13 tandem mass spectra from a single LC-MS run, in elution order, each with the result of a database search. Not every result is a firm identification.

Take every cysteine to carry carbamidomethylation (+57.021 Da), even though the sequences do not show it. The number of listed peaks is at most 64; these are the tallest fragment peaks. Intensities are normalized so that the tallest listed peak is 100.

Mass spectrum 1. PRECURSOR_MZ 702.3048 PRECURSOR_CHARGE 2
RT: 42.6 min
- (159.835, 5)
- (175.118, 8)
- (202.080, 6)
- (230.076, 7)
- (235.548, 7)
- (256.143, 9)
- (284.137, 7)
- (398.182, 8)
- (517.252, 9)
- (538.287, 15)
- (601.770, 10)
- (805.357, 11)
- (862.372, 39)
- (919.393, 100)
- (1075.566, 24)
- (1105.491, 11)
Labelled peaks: {"919.393": "y12", "862.372": "y11", "805.357": "y10", "1105.491": "y13", "601.770": "y14^2+", "517.252": "y6", "256.143": "internal PW-CO", "398.182": "internal GGPW", "175.118": "y1", "284.137": "internal PW", "202.080": "b3"}
Putative IDs:
  SGGPWGGGGSSGGGGNR | fairly high
Mass error: -1.7 ppm; Matched intensity: 79%; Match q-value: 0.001; Cleavage: one end was not made by the enzyme

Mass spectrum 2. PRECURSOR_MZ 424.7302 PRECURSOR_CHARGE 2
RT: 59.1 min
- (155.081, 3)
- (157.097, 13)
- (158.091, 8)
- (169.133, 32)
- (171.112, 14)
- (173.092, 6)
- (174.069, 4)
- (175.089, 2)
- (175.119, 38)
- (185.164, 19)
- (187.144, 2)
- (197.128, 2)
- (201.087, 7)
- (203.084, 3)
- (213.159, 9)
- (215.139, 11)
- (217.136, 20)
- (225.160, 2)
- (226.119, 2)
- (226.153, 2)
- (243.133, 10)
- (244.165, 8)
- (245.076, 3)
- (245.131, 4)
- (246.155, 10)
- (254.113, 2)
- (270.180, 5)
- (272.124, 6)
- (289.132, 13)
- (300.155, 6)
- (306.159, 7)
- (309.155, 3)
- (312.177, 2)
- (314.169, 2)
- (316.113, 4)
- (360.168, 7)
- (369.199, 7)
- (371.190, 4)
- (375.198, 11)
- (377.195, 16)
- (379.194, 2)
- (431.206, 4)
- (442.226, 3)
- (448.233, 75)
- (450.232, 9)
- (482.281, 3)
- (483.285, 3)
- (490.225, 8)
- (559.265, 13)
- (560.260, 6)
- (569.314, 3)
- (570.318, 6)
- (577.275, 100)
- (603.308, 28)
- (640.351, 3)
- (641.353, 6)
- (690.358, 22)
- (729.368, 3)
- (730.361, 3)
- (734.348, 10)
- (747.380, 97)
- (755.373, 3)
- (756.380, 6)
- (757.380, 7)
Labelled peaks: {"577.275": "y5", "747.380": "y7", "448.233": "y4", "175.119": "y1", "690.358": "y6", "377.195": "y3", "171.112": "internal GI", "157.097": "b2", "289.132": "y2-NH3", "559.265": "y5-H2O", "215.139": "internal IE-CO", "243.133": "internal IE", "158.091": "y1-NH3", "360.168": "y3-NH3", "306.159": "y2", "201.087": "internal EA", "173.092": "internal EA-CO", "300.155": "internal GIE", "272.124": "internal EAA", "270.180": "b3", "431.206": "y4-NH3", "371.190": "internal GIEA", "730.361": "y7-NH3", "203.084": "internal AM", "729.368": "y7-H2O", "175.089": "internal AM-CO", "314.169": "internal IEA", "254.113": "internal EAA-H2O"}
Putative IDs:
  VGIEAAMR isolated at M+2 | high
Matched intensity: 66%; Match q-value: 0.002

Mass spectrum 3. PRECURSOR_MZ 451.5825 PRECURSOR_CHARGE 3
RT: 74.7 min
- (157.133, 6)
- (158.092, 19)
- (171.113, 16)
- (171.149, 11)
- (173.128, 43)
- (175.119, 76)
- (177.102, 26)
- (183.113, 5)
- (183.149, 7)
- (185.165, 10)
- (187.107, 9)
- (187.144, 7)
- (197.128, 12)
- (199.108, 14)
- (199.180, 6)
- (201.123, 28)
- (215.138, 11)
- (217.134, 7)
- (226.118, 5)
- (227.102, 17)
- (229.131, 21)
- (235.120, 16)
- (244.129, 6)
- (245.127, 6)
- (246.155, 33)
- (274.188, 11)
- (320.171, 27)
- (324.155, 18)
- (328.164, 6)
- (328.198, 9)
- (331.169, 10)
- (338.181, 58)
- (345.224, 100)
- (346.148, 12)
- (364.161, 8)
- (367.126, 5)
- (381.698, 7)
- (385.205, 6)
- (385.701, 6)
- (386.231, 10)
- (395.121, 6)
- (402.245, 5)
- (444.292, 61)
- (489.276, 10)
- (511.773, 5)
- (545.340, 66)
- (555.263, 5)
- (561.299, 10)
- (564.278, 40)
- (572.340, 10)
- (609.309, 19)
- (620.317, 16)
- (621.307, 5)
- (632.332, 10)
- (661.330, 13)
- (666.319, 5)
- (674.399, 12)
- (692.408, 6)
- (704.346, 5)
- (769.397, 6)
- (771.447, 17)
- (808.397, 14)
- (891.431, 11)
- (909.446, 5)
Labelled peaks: {"345.224": "y3", "175.119": "y1", "545.340": "y5", "444.292": "y4", "338.181": "b3", "173.128": "a2", "564.278": "b5", "246.155": "y2", "201.123": "b2", "320.171": "b3-H2O", "229.131": "y2-NH3", "158.092": "y1-NH3", "324.155": "internal PEP", "227.102": "internal PE", "771.447": "y7-H2O", "171.113": "internal VA", "235.120": "internal HP", "199.108": "internal PE-CO", "808.397": "b7", "661.330": "b6", "346.148": "internal HPE-H2O", "674.399": "y6-H2O", "891.431": "b8-H2O", "331.169": "b6^2+", "386.231": "y7-H2O^2+", "328.198": "y3-NH3", "364.161": "internal HPE", "217.134": "internal PF-CO", "692.408": "y6", "245.127": "internal PF", "183.113": "b2-H2O", "909.446": "b8"}
Putative IDs:
  SIHPEPFTVVAR | high
Mass error: +0.6 ppm; Matched intensity: 75%; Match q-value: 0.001; Cleavage: one end was not made by the enzyme

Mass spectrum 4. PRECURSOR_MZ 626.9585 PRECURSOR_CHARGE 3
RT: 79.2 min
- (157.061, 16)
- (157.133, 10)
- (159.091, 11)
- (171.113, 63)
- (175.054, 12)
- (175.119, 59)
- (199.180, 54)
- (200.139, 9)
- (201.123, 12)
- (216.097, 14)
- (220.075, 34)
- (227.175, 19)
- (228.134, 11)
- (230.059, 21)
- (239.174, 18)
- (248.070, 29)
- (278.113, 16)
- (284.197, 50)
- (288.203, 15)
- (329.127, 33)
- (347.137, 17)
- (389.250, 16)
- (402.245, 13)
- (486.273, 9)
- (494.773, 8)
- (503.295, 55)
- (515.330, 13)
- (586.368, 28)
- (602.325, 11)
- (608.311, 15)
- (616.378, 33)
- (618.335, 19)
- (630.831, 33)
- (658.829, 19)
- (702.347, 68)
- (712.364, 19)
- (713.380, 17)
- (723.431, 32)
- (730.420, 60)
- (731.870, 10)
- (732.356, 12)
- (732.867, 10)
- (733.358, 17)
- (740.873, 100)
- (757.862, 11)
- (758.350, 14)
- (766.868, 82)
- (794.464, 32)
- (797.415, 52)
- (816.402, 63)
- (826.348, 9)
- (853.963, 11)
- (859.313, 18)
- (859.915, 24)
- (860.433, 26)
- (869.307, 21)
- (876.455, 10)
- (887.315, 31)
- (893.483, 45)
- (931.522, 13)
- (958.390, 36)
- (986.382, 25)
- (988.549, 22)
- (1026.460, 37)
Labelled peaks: none made
Putative IDs: unknown

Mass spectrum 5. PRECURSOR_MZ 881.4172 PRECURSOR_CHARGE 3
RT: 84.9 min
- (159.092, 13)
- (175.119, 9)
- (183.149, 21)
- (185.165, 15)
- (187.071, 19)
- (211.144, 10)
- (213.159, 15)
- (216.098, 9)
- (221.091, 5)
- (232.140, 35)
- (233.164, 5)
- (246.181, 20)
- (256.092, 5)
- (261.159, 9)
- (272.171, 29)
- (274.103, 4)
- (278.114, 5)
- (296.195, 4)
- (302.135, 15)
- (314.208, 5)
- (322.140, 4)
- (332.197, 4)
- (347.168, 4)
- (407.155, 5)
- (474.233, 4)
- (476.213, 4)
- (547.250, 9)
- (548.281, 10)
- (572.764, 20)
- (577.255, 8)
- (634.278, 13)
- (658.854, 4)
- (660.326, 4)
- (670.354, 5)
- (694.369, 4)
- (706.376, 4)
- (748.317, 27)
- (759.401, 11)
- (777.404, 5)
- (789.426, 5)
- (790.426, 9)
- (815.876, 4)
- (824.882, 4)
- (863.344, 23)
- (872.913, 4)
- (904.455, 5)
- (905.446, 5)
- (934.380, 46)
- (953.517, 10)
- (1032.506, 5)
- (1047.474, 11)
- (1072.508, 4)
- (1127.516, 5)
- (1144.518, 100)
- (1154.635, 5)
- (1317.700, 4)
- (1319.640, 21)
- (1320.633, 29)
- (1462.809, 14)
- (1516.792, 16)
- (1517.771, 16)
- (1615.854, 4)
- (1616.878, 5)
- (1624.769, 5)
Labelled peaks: {"1144.518": "y11", "934.380": "y9", "232.140": "y2", "748.317": "y7", "863.344": "y8", "183.149": "internal PI-CO", "572.764": "y11^2+", "187.071": "internal GE", "185.165": "a2", "213.159": "b2", "634.278": "y6", "759.401": "b8-H2O", "1047.474": "y10", "211.144": "internal PI", "216.098": "internal SQ", "175.119": "y1", "577.255": "y5", "278.114": "internal GYG", "314.208": "b3", "777.404": "b8", "256.092": "internal GES-H2O", "407.155": "internal GYGE", "221.091": "internal GY", "706.376": "b7", "476.213": "y4", "322.140": "internal ASY", "274.103": "internal GES", "347.168": "y3", "296.195": "b3-H2O"}
Putative IDs:
  VLTASYAAVGYGESQPIADNGTEDGR isolated at M+1 | high
Matched intensity: 59%; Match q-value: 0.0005

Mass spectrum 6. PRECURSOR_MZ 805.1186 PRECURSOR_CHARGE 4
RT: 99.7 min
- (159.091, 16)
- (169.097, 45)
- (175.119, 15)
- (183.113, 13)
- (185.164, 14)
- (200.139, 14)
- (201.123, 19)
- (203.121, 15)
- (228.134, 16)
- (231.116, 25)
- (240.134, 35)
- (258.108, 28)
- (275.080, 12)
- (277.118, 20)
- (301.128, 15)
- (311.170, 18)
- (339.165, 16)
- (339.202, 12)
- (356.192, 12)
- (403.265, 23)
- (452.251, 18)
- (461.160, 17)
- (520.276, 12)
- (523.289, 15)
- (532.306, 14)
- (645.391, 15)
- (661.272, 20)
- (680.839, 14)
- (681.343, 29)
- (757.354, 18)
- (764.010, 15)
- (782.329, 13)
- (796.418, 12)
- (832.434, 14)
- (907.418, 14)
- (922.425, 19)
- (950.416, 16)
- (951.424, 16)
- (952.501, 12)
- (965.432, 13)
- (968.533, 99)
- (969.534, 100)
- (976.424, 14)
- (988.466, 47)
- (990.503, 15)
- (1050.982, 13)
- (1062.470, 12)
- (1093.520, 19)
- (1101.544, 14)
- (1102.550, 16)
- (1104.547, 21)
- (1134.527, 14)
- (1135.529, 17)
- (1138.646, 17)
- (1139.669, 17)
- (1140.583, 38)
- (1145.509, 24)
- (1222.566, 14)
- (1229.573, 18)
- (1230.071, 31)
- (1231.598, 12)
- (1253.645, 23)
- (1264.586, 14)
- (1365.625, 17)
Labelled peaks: {"1145.509": "y21^2+", "403.265": "y4", "1104.547": "y10", "661.272": "b5", "201.123": "b2", "1365.625": "y12", "159.091": "imm W", "645.391": "y6", "764.010": "y21^3+", "1264.586": "y11", "976.424": "y17^2+", "532.306": "y5", "183.113": "b2-H2O"}
Putative IDs:
  VTCNWVPAPAAVNSDTFTCDTQDIEGAKK and a sodium ion in place of a proton (+21.982 Da), position not fixed by the fragments | low

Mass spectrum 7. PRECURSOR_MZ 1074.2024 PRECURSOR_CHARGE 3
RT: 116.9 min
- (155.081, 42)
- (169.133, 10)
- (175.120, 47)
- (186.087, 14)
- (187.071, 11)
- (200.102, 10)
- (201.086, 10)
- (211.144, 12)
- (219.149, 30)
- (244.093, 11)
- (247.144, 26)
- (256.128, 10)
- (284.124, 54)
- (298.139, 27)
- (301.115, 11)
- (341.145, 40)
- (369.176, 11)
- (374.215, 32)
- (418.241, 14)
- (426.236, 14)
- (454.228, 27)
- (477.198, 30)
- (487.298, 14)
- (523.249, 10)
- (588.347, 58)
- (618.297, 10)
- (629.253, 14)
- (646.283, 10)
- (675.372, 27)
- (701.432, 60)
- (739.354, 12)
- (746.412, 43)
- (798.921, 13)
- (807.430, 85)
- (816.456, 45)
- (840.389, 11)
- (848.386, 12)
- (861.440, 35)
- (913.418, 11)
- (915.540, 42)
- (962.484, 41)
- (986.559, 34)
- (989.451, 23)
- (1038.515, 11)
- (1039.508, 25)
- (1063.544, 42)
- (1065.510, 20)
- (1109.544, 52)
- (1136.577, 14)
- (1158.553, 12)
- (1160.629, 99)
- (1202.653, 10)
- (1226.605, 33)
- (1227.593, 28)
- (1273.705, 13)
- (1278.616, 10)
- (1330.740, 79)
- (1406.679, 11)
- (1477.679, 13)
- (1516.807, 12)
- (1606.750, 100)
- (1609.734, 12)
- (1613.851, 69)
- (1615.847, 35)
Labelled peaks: {"1606.750": "b16", "1160.629": "y11", "807.430": "y16^2+", "1330.740": "y13", "1613.851": "y16", "701.432": "y6", "588.347": "y5", "284.124": "internal EPG", "1109.544": "b11", "175.120": "y1", "816.456": "y7", "915.540": "y8", "155.081": "internal GP", "341.145": "internal PGEG", "986.559": "y9", "374.215": "y3", "454.228": "internal PGEGL", "298.139": "internal PAE", "1065.510": "b22-NH3^2+", "629.253": "b6-NH3", "487.298": "y4", "1273.705": "y12", "1477.679": "b15", "798.921": "y16-NH3^2+", "1516.807": "y15", "739.354": "b15^2+", "1038.515": "b10", "369.176": "internal APAE", "187.071": "internal GE", "244.093": "internal GEG", "1406.679": "b14", "646.283": "b6", "200.102": "internal AQ", "201.086": "internal AE", "256.128": "internal TGP"}
Putative IDs:
  DTGPFQLAAHAPAEAEPGEGLSSAVDLTIAQR isolated at M+1 | high
Matched intensity: 66%; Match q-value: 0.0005

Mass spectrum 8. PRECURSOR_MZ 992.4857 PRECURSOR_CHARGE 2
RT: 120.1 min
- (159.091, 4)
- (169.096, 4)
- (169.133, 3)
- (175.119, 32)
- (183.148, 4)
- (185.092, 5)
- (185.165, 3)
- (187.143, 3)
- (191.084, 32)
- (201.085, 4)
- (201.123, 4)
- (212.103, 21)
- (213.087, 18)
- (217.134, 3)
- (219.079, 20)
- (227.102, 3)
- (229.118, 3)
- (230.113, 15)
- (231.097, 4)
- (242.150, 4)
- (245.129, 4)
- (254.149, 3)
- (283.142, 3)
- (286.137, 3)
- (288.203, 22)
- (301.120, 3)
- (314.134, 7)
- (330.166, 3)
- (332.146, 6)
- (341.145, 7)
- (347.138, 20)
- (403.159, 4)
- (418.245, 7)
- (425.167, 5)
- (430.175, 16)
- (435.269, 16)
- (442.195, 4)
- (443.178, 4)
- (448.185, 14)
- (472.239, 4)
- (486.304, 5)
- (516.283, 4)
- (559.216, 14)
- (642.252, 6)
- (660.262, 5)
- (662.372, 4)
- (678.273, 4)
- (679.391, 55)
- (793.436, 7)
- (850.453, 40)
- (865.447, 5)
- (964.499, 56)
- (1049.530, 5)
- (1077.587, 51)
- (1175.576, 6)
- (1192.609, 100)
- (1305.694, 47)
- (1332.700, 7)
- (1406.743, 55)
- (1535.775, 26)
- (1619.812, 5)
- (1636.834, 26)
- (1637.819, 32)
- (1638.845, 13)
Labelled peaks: {"1192.609": "y10", "964.499": "y8", "679.391": "y5", "1406.743": "y12", "1077.587": "y9", "1305.694": "y11", "850.453": "y7", "191.084": "a2", "175.119": "y1", "1636.834": "y14", "1535.775": "y13", "288.203": "y2", "212.103": "internal NP", "347.138": "b3", "219.079": "b2", "213.087": "internal TE-H2O", "435.269": "y3", "430.175": "b4-H2O", "230.113": "internal QT", "559.216": "b5-H2O", "448.185": "b4", "793.436": "y6", "418.245": "y3-NH3", "314.134": "internal TET-H2O", "1175.576": "y10-NH3", "332.146": "internal TET", "1619.812": "y14-NH3", "660.262": "b6-H2O", "678.273": "b6", "245.129": "internal PF", "231.097": "internal TE", "201.123": "internal ID-CO", "229.118": "internal ID", "330.166": "internal TID", "217.134": "internal PF-CO"}
Putative IDs:
  SMQTETIDLNGNPFFLR isolated at M+1 | high
Matched intensity: 83%; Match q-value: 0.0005

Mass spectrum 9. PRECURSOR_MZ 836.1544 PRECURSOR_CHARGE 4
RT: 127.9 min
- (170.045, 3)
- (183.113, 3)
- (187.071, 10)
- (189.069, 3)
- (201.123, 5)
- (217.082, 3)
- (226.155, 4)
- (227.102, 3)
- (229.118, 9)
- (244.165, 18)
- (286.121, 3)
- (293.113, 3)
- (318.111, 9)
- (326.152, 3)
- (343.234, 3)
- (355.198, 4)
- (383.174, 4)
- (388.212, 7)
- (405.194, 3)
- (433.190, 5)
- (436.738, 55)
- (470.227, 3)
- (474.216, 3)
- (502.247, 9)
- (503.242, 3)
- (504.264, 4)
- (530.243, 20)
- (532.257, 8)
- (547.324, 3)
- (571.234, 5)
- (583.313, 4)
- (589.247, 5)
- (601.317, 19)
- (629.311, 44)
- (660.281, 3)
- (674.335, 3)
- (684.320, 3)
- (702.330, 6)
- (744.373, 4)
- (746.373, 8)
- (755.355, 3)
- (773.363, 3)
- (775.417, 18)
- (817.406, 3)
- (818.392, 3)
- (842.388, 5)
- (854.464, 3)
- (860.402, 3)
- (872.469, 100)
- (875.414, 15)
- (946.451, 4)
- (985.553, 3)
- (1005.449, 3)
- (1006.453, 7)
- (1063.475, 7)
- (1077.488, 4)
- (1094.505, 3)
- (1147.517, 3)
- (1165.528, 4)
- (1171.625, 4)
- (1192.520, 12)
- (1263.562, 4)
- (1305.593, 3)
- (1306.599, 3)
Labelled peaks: {"872.469": "y8", "436.738": "y8^2+", "629.311": "internal PPMGFV", "530.243": "internal PPMGF", "244.165": "y2", "775.417": "y7", "187.071": "internal GE", "318.111": "internal EMG", "229.118": "b2", "746.373": "internal PEKDLY", "532.257": "internal PMGFV", "388.212": "y7^2+", "702.330": "b7", "589.247": "b6", "201.123": "a2", "433.190": "internal PMGF", "842.388": "b9-H2O", "571.234": "b6-H2O", "226.155": "y2-H2O", "583.313": "internal PEKDL", "1165.528": "b12", "355.198": "internal PEK", "383.174": "internal PPMG", "1171.625": "y11", "1077.488": "b20-NH3^2+", "189.069": "internal MG", "293.113": "internal YE", "860.402": "b9", "547.324": "y5", "985.553": "y9", "227.102": "internal PE", "326.152": "internal PPM", "684.320": "b7-H2O", "343.234": "y3", "1147.517": "b12-H2O", "773.363": "b8", "755.355": "b8-H2O", "217.082": "internal DT", "1005.449": "b10-H2O", "1094.505": "b11", "286.121": "internal PMG", "674.335": "a7", "470.227": "internal PEKD"}
Putative IDs:
  LDTDSGIASYAAPEKDLYEMGEIPPMGFVPK | fairly high
Mass error: +0.0 ppm; Matched intensity: 78%; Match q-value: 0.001; Cleavage: one end was not made by the enzyme

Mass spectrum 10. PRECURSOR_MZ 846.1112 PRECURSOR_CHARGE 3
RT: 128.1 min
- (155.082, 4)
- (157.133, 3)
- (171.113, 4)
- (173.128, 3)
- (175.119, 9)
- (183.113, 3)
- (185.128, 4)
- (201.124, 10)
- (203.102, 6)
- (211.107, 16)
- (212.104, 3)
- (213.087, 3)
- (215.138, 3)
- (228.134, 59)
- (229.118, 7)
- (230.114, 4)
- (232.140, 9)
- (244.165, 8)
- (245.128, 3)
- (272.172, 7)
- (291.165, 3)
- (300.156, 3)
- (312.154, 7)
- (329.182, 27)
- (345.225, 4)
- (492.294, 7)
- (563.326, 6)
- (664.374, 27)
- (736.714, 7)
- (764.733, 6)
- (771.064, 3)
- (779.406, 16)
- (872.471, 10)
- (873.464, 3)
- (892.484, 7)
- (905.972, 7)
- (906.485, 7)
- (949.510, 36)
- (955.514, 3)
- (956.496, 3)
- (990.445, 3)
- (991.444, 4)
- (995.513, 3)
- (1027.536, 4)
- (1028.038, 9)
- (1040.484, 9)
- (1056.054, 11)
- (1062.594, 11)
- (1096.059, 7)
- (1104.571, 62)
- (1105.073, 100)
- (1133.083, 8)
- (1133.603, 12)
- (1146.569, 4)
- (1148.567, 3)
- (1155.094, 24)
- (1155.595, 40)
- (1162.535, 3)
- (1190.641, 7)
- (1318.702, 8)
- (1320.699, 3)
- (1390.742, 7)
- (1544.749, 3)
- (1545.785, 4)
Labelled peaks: none made
Putative IDs: unidentified

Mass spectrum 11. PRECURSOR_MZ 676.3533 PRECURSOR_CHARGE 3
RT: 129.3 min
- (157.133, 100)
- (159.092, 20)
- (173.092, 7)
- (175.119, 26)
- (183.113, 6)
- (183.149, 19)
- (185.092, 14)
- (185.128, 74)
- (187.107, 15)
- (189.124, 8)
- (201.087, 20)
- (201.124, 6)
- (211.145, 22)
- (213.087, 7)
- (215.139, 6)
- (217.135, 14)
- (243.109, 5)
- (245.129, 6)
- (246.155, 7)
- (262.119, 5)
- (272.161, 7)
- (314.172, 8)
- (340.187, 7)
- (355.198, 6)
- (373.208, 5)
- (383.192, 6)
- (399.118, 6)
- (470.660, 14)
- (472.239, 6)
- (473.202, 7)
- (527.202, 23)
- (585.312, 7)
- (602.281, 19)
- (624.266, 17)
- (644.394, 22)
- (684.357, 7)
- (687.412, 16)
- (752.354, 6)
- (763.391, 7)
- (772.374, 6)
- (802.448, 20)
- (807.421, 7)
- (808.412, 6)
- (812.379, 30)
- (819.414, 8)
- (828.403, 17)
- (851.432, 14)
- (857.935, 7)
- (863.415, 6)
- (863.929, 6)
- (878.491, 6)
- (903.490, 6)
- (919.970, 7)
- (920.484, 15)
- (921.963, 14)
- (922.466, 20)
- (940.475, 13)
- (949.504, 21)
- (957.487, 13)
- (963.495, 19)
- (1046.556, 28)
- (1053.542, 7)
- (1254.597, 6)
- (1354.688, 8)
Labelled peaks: {"157.133": "a2", "185.128": "b2", "812.379": "y7", "922.466": "y8-H2O", "624.266": "internal PLEFD[+21.9819]", "921.963": "y16^2+", "940.475": "y8", "957.487": "y17^2+", "314.172": "b3", "189.124": "y2", "340.187": "internal PLE", "919.970": "b16^2+", "272.161": "internal TGL", "473.202": "y4", "472.239": "b5"}
Putative IDs:
  LAETGLFNQIKPLEFDVA with a sodium ion in place of a proton (+21.982 Da); the site is not settled | fairly high

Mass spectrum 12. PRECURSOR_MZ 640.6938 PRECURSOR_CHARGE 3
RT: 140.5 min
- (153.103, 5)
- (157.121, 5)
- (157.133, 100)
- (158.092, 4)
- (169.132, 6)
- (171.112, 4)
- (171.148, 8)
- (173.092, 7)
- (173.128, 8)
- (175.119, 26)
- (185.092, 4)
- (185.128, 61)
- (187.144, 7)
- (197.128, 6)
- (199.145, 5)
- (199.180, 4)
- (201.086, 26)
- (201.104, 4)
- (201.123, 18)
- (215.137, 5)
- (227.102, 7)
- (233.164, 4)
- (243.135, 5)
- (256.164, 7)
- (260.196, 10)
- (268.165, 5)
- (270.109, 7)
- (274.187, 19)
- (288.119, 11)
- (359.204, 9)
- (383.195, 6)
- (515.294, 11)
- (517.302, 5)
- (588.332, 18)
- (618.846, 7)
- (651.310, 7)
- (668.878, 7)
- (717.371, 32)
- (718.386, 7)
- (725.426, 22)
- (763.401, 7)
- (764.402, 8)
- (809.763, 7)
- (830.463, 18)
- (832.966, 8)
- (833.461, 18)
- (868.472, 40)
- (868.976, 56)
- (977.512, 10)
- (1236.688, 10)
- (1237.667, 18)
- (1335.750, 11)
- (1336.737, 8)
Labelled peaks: none made
Putative IDs: unknown

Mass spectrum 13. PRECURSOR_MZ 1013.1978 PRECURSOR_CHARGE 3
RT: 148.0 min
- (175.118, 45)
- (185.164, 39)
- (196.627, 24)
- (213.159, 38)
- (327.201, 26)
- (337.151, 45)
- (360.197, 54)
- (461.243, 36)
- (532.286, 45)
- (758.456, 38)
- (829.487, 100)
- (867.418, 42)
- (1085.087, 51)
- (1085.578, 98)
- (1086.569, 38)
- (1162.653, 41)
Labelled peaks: {"829.487": "y8", "360.197": "y3", "1085.087": "y21^2+", "532.286": "y5", "175.118": "y1", "867.418": "b8", "1162.653": "y11", "185.164": "a2", "758.456": "y7", "213.159": "b2", "461.243": "y4", "327.201": "internal VLN"}
Putative IDs:
  VLEFYSGAPPQTAEGVLNYAVALLATGQR isolated at M+2 | low
  VLEFYSGAPPQTAEGVLN[+0.9840]YAVALLATGQR isolated at M+1 | very low
Deamidation and a 13C precursor both add about 1 Da.

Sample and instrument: Species in the dataset: Alteromonas macleodii and Ruegeria pomeroyi DSS-3. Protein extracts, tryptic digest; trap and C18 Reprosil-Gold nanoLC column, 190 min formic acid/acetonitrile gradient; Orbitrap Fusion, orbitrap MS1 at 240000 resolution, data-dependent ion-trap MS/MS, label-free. Sample conditions: strain: DSS-3; material: cells; medium: acetate. Enzyme: trypsin. Spectra were acquired on Orbitrap Fusion.